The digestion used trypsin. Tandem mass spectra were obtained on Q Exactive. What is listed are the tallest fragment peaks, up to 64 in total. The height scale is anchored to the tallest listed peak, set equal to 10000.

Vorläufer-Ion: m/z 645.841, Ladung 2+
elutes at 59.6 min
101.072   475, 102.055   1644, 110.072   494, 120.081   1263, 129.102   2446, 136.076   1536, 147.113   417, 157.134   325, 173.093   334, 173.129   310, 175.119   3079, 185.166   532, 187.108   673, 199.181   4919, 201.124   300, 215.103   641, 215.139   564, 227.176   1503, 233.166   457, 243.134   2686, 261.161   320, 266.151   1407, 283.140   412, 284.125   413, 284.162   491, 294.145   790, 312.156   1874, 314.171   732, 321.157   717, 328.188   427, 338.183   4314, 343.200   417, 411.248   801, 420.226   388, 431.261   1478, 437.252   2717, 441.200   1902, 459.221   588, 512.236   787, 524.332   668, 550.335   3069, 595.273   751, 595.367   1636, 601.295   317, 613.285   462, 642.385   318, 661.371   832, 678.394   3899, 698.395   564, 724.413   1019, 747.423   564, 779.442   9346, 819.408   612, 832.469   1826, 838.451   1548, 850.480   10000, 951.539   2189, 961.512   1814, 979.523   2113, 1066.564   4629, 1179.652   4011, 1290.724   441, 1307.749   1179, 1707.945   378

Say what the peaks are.
* 175.119 = y(1)
* 338.183 = y(2)
* 437.252 = y(3)
* 550.335 = y(4)
* 678.394 = y(5)
* 779.442 = y(6)
* 850.480 = y(7)
* 979.523 = y(8)
* 312.156 = b(3)
* 441.200 = b(4)
* 512.236 = b(5)
* 613.285 = b(6)
* 321.157 = y(2)-NH3
* 420.226 = y(3)-NH3
* 661.371 = y(5)-NH3
* 832.469 = y(7)-H2O
* 961.512 = y(8)-H2O
* 294.145 = b(3)-H2O
* 595.273 = b(6)-H2O
* 284.162 = a(3)
* 173.093 = int. AT
* 173.129 = int. SL-CO
* 201.124 = int. SL
* 215.139 = int. LE-CO
* 243.134 = int. LE
* 314.171 = int. LEA
* 343.200 = int. TQL
* 101.072 = imm. Q
* 102.055 = imm. E
* 136.076 = imm. Y

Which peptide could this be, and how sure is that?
{"(-17.03)-QSLEATQLVYR": 0.98}
Further peaks fit a co-eluting peptide: IIVDVSKLDLNEALHVR (3+, m/z 645.37): b(2) 227.176, y(3) 411.248, y(4) 524.332, y(5) 595.367, y(6) 724.413, y(7) 838.451, y(8) 951.539, y(9) 1066.564, y(10) 1179.652, y(11) 1307.749, y(15) 1707.945